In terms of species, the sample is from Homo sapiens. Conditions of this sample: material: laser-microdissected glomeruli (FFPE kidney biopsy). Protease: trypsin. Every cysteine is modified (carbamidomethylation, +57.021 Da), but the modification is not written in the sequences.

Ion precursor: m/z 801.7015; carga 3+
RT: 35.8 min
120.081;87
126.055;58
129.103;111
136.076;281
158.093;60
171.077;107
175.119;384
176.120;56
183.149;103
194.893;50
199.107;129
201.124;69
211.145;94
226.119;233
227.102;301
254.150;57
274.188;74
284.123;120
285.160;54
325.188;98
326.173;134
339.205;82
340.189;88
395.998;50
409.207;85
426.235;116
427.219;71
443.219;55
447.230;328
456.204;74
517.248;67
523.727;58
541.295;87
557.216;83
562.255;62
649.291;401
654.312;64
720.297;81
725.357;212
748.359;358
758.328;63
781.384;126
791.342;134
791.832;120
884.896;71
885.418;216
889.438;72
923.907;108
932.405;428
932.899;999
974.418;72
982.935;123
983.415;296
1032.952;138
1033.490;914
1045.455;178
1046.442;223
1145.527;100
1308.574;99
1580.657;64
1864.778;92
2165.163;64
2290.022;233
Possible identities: none found
Observed mass: 2402.083 Da